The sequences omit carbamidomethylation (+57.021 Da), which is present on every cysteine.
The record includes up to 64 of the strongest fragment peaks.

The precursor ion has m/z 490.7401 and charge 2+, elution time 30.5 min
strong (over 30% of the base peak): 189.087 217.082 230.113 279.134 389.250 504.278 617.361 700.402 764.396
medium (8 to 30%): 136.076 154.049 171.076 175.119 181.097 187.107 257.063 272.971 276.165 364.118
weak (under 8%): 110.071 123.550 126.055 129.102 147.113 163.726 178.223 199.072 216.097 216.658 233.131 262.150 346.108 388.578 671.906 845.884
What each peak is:
ion	m/z
y1 +R	175.119
y2 +T	276.165
y3 +I	389.250
y4 +D	504.278
y5 +I	617.361
y6 +M(+15.99)	764.396
b2 +SE	217.082
b3 +M(+15.99)	364.118
y6-64	700.402
b2-18	199.072
b3-18	346.108
a2	189.087
Leading candidate: SEM(+15.99)IDITR
Chance of being right: 99%
Precursor neutral mass: 979.466 Da

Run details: Species: Homo sapiens. The sample was digested using trypsin. Fragment ions were generated by HCD.